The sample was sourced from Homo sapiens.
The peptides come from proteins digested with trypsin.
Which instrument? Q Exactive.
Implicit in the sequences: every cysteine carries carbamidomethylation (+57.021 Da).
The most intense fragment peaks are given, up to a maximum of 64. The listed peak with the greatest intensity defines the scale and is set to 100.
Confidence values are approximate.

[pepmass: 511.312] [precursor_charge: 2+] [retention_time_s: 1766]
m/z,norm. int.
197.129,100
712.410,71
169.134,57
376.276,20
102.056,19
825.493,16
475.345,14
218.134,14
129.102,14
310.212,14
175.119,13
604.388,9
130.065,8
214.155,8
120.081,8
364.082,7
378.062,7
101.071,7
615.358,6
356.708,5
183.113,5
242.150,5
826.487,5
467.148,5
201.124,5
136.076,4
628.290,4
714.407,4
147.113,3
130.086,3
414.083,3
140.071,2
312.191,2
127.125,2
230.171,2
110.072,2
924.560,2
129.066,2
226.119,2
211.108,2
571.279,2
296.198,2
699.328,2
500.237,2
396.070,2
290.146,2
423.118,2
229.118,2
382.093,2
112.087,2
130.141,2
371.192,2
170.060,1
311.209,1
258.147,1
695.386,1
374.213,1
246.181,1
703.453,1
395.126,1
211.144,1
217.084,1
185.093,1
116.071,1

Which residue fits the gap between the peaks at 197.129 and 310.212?
The separation is 113.083, consistent with leucine or isoleucine (L/I) at residue mass 113.084.

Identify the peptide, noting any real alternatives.
VPIPLQQAR
Confidence in the match: high, 95%

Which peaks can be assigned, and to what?
101.071  Imm-Q
112.087  Imm-R-NH3
169.134  a2
175.119  y1
197.129  b2
211.144  int PI
214.155  int LQ-CO
242.150  int LQ
310.212  b3
356.708  y6 2+
374.213  y3
615.358  y5
695.386  y6-NH3
712.410  y6
825.493  y7

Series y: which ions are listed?
y1, y3, y5, y6 and y7.

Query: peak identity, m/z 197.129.
mz=197.129; ion=b2; description=the first 2 residues (VP), charge 1+

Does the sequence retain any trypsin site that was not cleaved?
The peptide contains none.

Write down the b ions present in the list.
b2 and b3.